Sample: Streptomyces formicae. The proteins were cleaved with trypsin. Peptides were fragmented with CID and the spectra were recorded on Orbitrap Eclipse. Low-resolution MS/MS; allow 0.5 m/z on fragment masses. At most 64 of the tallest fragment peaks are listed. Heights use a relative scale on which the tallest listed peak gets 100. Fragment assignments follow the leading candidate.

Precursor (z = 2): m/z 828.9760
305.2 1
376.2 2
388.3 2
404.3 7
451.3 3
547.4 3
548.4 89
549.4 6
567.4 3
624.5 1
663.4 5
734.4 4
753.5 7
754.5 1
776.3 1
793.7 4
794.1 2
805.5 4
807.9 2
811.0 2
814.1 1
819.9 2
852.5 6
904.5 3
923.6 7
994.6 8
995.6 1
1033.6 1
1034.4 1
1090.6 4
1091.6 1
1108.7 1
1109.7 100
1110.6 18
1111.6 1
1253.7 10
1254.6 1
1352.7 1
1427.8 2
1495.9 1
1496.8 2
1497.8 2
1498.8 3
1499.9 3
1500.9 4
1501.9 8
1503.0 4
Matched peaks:
  451.3 y1
  548.4 y2
  663.4 y3
  734.4 y4
  805.5 y5
  904.5 y6
  1090.6 y8
  1253.7 y9
  404.3 b1
  567.4 b2
  753.5 b4
  852.5 b5
  923.6 b6
  994.6 b7
  1109.7 b8
  754.5 b4 iso1
  995.6 b7 iso1
  1110.6 b8 iso1
  1254.6 y9 iso1
Shortlist: {"[+304.2071]-VYGEVAADPK[+304.2071]": "high, 99%"}
PTMs: a TMTpro tag on the N-terminus and a TMTpro tag on K10 | Formula: C63[13C]14H123N13[15N]4O22 | Monoisotopic mass: 1655.9380 Da | Precursor mass error: -0.3 ppm | Explained intensity: 81% | Backbone bonds with an ion: 8 of 9 | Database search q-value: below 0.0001 | Organism: Streptomyces formicae | Residues the ladder does not order: G3-E4